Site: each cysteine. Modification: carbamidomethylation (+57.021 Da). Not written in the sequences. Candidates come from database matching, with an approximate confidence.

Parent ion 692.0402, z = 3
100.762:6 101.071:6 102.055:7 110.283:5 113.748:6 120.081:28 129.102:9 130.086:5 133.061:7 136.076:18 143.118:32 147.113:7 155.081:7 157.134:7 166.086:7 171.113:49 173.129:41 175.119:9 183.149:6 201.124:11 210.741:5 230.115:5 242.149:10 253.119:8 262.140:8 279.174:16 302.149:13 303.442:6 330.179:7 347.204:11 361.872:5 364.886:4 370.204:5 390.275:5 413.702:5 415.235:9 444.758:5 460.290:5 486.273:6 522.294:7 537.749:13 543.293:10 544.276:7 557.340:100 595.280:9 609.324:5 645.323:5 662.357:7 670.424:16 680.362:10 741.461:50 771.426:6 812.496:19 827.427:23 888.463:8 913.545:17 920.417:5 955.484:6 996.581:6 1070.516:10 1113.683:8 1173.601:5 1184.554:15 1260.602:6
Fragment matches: 557.340 [y5] | 741.461 [y7] | 171.113 [b2] | 143.118 [a2] | 120.081 [imm F] | 812.496 [y8] | 913.545 [y9] | 279.174 [y5^2] | 670.424 [y6] | 302.149 [internal PGF] | 347.204 [y3] | 242.149 [b3] | 543.293 [b6] | 175.119 [y1] | 415.235 [internal PGFI] | 330.179 [y3-NH3] | 544.276 [internal PGFIE] | 155.081 [internal PG] | 102.055 [imm E] | 996.581 [y10-CH4SO] | 101.071 [imm Q] | 460.290 [y4] | 230.115 [internal TQ] | 645.323 [internal PGFIET]
Potential peptides: {"AVAPGFIETQM(+15.99)TAAIPLATR": 0.98}
Modified residues: oxidation on M11; Chemical formula: C92H152N24O28S; Matched intensity: 56%; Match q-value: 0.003; Protein match: 3-oxoacyl-[acyl-carrier-protein] reductase [NADH] (fabG4, I6Y778); Measured neutral mass: 2073.099 Da; Termini: one end was not made by the enzyme; Order not shown by the fragments: A1-V2, P4-F6, I7-M11, A18-T19

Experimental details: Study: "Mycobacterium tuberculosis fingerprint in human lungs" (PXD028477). Organisms in this study: Homo sapiens and Mycobacterium tuberculosis H37Rv. Proof-of-concept study testing whether pulmonary tuberculosis can be diagnosed from exhaled breath condensate (EBC) by detecting Mycobacterium tuberculosis lipids, lipoarabinomannan and proteins. Label-free proteomics compared individual EBCs from smear-positive adult TB patients and culture- or smear-positive children with healthy adults, healthy children and adults with bacterial pneumonia, and followed some children during anti-TB treatment. Conditions of this sample: material: exhaled breath condensate; extract: total protein, trypsin digest. Proteolysis was carried out with trypsin. Instrument = Q Exactive HF-X.